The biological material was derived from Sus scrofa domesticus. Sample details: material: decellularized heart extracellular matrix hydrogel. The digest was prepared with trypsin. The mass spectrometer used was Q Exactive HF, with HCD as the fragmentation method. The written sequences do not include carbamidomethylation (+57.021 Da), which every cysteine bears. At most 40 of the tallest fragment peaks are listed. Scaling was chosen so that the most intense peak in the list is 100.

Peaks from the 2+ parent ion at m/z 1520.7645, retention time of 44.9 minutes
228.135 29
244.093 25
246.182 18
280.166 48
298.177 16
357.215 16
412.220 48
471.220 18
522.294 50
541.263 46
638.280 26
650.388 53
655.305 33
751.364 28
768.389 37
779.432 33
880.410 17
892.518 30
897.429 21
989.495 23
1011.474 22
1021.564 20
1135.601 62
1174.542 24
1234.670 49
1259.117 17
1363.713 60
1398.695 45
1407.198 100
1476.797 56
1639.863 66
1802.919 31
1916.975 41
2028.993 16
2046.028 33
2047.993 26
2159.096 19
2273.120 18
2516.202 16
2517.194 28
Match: NIPTVNENLENYYLEVNELEKFEVK (confident)
Modified residues: none | Elemental formula: C137H210N32O46 | Calculated mass: 3039.5077 Da | Precursor error: +2.2 ppm | Bonds covered: 18 of 24 | Precursor neutral mass: 3039.514 Da | Stretches of unproven order: N1-I2, P3-V5, N6-E7, F22-E23, V24-K25
Fragment matches:
228.135 29 b2
244.093 25 internal NE
246.182 18 y2
280.166 48 internal PTV-H2O
298.177 16 internal PTV
357.215 16 y3-H2O
412.220 48 internal PTVN
471.220 18 internal NENL
522.294 50 y4
541.263 46 internal PTVNE
638.280 26 unknown
650.388 53 y5
655.305 33 internal PTVNEN
751.364 28 b7-NH3
768.389 37 b7
779.432 33 y6
880.410 17 unknown
892.518 30 y7
897.429 21 unknown
989.495 23 unknown
1011.474 22 unknown
1021.564 20 y8
1135.601 62 y9
1174.542 24 unknown
1234.670 49 y10
1259.117 17 unknown
1363.713 60 y11
1398.695 45 y23-NH3++
1407.198 100 y23++
1476.797 56 y12
1639.863 66 y13
1802.919 31 y14
1916.975 41 y15
2028.993 16 y16-NH3
2046.028 33 y16
2047.993 26 unknown
2159.096 19 y17
2273.120 18 y18
2516.202 16 y20
2517.194 28 y20 isotope